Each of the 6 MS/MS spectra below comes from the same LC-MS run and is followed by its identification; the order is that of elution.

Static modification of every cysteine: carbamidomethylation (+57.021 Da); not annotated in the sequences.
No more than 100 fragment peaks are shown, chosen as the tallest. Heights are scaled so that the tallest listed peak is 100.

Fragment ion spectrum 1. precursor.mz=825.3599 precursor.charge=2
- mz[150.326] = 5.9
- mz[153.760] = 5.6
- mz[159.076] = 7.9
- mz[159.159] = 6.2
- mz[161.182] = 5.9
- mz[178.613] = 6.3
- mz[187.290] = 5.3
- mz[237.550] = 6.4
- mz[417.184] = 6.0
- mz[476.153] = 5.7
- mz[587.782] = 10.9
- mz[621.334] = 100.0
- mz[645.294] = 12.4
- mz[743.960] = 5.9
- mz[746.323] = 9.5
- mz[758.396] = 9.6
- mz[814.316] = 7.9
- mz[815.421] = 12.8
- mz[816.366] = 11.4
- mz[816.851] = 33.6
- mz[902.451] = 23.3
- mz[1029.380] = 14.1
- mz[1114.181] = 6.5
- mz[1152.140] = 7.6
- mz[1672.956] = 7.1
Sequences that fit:
* TGSDDGNTSGHPTFTR	0.90
PTMs: none | Theoretical neutral mass: 1648.7077 Da | Bond coverage: 7 of 15 | Precursor neutral mass: 1648.705 Da | Stretches of unproven order: T1-G2, S3-D4, G6-T8, P12-R16
Matched peaks: 621.334 y5, 758.396 y6, 815.421 y7, 902.451 y8, 587.782 y11^2+, 645.294 y12^2+, 746.323 y14^2+, 159.076 b2, 476.153 b5, 1029.380 b11, 816.366 precursor-H2O^2+, 816.851 precursor-NH3^2+

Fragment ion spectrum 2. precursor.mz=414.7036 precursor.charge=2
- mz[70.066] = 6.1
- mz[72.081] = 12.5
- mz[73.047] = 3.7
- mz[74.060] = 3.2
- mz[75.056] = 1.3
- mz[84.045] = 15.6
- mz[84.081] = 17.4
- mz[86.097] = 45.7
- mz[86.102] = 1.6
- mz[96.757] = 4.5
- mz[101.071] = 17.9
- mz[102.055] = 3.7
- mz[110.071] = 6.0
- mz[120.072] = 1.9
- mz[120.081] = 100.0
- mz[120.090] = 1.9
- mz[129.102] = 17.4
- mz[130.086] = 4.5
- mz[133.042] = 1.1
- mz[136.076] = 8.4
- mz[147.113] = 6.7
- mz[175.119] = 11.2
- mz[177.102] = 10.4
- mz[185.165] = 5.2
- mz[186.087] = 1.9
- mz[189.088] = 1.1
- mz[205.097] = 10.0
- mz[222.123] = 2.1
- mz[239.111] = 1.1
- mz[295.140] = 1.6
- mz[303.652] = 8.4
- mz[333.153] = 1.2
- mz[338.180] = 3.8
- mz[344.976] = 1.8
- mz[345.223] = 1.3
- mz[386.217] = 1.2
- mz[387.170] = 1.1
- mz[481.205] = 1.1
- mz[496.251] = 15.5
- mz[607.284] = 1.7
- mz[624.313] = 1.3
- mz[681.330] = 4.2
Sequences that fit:
* FGQGTYR	0.99
PTMs: none | Theoretical neutral mass: 827.3926 Da | Bond coverage: 5 of 6 | Precursor neutral mass: 827.393 Da | Stretches of unproven order: G4-T5
Matched peaks: 175.119 y1, 338.180 y2, 496.251 y4, 624.313 y5, 681.330 y6, 205.097 b2, 333.153 b3, 607.284 y5-NH3, 303.652 y5-H2O^2+, 177.102 a2, 186.087 internal GQ, 74.060 T immonium, 84.045 Q-NH3 immonium, 101.071 Q immonium, 120.081 F immonium, 136.076 Y immonium

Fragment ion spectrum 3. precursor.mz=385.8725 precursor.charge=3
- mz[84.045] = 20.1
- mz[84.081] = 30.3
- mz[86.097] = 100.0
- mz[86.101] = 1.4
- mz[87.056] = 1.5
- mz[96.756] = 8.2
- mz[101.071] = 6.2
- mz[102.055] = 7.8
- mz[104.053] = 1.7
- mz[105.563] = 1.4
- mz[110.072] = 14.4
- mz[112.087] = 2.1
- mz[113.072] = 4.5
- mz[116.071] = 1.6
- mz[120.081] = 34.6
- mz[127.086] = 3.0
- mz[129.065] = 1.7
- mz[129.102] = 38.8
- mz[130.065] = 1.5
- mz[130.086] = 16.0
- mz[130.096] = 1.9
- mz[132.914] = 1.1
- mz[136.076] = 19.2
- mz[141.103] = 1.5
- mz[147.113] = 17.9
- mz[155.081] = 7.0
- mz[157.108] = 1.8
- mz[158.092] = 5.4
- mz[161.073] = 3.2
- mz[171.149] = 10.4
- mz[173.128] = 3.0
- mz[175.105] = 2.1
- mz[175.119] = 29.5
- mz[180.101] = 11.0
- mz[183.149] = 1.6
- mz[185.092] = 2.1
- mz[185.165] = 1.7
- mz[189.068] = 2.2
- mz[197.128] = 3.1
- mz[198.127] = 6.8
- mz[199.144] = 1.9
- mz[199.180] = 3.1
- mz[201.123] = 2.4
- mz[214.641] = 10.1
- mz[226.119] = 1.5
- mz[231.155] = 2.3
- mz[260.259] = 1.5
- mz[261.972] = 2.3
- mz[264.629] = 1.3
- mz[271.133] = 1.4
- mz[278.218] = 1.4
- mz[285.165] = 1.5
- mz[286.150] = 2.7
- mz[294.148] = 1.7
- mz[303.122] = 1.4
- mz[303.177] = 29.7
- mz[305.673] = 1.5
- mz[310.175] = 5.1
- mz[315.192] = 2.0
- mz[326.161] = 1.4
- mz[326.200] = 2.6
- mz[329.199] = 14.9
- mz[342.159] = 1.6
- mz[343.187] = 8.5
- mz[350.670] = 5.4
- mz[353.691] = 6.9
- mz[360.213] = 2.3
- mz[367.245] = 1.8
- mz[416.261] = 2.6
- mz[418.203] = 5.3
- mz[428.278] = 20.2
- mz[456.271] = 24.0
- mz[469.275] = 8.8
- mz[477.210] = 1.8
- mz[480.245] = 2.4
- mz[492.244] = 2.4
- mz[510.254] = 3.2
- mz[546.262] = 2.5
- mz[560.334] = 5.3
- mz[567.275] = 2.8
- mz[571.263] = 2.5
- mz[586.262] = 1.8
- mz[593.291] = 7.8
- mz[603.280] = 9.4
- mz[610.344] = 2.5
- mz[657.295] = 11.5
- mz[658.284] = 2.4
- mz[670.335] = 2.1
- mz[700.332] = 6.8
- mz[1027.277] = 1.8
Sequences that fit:
* RWIPGQDQR	0.99
PTMs: none | Theoretical neutral mass: 1154.5945 Da | Bond coverage: 7 of 8 | Precursor neutral mass: 1154.596 Da | Stretches of unproven order: R1-W2
Matched peaks: 175.119 y1, 303.177 y2, 418.203 y3, 546.262 y4, 603.280 y5, 700.332 y6, 350.670 y6^2+, 343.187 b2, 456.271 b3, 610.344 b5, 305.673 b5^2+, 157.108 y1-H2O, 158.092 y1-NH3, 285.165 y2-H2O, 286.150 y2-NH3, 264.629 y4-H2O^2+, 586.262 y5-NH3, 342.159 y6-NH3^2+, 326.161 b2-NH3, 315.192 a2, 428.278 a3, 84.045 Q-NH3 immonium, 86.097 L/I immonium, 101.071 Q immonium, 112.087 R-NH3 immonium

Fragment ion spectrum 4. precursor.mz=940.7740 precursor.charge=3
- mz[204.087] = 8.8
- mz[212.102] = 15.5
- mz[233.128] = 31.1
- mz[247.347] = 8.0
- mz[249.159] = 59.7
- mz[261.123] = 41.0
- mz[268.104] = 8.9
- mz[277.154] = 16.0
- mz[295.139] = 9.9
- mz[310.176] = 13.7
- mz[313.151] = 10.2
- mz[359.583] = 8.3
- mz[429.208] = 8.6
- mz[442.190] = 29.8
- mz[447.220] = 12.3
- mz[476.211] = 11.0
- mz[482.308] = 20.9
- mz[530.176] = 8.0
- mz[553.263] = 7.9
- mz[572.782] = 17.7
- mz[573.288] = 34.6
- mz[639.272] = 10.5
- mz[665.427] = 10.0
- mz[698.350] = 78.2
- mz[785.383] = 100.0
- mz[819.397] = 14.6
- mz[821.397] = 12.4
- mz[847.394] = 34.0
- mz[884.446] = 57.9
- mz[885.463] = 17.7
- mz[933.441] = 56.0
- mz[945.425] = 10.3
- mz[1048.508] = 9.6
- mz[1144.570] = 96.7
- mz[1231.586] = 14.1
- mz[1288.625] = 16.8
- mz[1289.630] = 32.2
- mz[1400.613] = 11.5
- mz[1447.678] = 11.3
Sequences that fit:
* YLNNKDANPSQEGTGSPYVSPYQYK	0.90
PTMs: none | Theoretical neutral mass: 2819.3039 Da | Bond coverage: 10 of 24 | Precursor neutral mass: 2819.300 Da | Stretches of unproven order: Y1-L2, N3-A7, P9-T14, P17-Y18, P21-Q23, Y24-K25
Matched peaks: 310.176 y2, 698.350 y5, 785.383 y6, 884.446 y7, 1144.570 y9, 572.782 y9^2+, 1231.586 y10, 1288.625 y11, 277.154 b2, 819.397 b7, 933.441 b8, 249.159 a2, 212.102 internal NP, 233.128 internal PY-CO, 261.123 internal PY, 295.139 internal PSQ-H2O, 313.151 internal PSQ, 429.208 internal NKDA, 442.190 internal PSQE, 447.220 internal SPYV, 476.211 internal SPYQ

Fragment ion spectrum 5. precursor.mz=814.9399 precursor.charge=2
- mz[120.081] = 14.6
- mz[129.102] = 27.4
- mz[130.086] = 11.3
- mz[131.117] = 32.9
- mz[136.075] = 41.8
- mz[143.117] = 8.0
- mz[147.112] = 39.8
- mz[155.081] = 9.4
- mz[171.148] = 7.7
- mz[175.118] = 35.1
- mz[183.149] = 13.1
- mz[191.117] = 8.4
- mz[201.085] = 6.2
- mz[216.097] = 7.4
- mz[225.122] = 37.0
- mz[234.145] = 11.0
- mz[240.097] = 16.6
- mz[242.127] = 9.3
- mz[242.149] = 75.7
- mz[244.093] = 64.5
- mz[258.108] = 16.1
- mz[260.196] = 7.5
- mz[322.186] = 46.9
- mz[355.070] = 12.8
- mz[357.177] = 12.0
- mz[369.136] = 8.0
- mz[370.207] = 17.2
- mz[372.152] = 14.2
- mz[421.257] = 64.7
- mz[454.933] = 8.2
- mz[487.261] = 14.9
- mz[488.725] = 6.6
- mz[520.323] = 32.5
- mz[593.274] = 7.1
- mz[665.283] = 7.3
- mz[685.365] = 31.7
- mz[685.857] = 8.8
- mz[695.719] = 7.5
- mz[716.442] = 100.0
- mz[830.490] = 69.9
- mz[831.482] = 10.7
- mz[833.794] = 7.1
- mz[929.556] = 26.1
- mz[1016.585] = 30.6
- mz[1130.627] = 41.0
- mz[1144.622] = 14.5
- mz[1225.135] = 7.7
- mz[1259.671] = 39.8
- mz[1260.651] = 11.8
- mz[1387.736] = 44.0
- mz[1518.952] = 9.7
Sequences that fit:
* LQQENSVNPVVVFR	0.99
PTMs: none | Theoretical neutral mass: 1627.8682 Da | Bond coverage: 11 of 13 | Precursor neutral mass: 1627.865 Da | Stretches of unproven order: L1-Q2, P9-V10
Matched peaks: 175.118 y1, 322.186 y2, 421.257 y3, 520.323 y4, 716.442 y6, 830.490 y7, 929.556 y8, 1016.585 y9, 1130.627 y10, 1259.671 y11, 1387.736 y12, 242.149 b2, 370.207 b3, 685.365 y12-H2O^2+, 685.857 y12-NH3^2+, 225.122 b2-NH3, 216.097 internal EN-CO, 240.097 internal QE-H2O, 244.093 internal EN, 258.108 internal QE, 372.152 internal QEN, 120.081 F immonium

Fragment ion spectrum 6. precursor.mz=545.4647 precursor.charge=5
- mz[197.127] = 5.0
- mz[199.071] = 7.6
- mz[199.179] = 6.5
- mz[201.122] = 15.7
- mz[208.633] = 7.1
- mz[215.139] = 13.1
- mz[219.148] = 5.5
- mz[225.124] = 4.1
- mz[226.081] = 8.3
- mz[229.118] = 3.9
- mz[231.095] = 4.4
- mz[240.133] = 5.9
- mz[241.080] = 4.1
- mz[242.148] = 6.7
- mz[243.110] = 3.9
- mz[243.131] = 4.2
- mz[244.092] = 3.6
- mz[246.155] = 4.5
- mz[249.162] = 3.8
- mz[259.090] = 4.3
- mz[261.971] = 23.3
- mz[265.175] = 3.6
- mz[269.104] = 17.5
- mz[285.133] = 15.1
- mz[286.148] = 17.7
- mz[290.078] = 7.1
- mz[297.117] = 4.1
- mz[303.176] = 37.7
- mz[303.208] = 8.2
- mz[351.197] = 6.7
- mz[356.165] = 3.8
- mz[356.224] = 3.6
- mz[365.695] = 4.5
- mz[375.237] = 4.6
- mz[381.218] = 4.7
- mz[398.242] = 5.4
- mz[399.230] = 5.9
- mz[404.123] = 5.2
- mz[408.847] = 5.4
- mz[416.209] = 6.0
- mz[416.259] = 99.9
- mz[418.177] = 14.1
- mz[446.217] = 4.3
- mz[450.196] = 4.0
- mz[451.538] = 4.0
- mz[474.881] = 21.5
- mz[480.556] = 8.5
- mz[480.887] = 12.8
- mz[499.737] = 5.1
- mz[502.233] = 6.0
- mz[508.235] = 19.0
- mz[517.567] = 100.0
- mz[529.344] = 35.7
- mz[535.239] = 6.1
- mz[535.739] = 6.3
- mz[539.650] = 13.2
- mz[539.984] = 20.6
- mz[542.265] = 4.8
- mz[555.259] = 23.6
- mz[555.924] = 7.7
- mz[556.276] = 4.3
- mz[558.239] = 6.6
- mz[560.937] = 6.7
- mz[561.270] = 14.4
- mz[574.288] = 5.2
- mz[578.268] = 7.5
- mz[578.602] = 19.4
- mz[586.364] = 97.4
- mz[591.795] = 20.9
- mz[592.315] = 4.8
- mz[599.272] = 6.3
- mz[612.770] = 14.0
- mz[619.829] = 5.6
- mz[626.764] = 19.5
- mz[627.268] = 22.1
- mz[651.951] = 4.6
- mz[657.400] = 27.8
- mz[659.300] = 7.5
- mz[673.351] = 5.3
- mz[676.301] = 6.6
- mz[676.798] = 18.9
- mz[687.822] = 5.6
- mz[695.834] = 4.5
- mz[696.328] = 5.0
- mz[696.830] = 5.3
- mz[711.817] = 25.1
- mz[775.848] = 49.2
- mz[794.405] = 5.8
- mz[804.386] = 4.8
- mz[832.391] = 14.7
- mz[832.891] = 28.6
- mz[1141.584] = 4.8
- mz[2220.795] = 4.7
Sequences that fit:
* HMFTHFDQAHVAQLCENAGLLQR	0.99
PTMs: only the fixed ones | Theoretical neutral mass: 2722.2857 Da | Bond coverage: 12 of 22 | Precursor neutral mass: 2722.287 Da | Stretches of unproven order: H1-M2, F3-A9, C15-N17, Q22-R23
Matched peaks: 303.176 y2, 416.259 y3, 208.633 y3^2+, 529.344 y4, 265.175 y4^2+, 586.364 y5, 657.400 y6, 269.104 b2, 558.239 b9^2+, 626.764 b10^2+, 418.177 b10^3+, 676.301 b11^2+, 711.817 b12^2+, 474.881 b12^3+, 775.848 b13^2+, 517.567 b13^3+, 832.391 b14^2+, 555.259 b14^3+, 286.148 y2-NH3, 399.230 y3-NH3, 242.148 internal QL, 243.110 internal NAG, 244.092 internal DQ, 285.133 internal HF, 290.078 internal CE, 404.123 internal CEN, 627.268 b10^2+ M+1, 832.891 b14^2+ M+1

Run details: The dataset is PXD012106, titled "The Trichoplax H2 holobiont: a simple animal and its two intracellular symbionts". The biological source of the sample is Trichoplax sp. H2. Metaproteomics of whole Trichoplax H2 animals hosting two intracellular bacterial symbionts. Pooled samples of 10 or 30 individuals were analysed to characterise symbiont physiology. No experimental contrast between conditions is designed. FASP digestion of pooled Trichoplax (10 or 30 animals), 0.8-3 ug peptide, nanoLC 75 cm C18 column with 460 min gradient, Q Exactive Plus. Sample conditions: material: whole animals. Digest: trypsin. These are HCD spectra.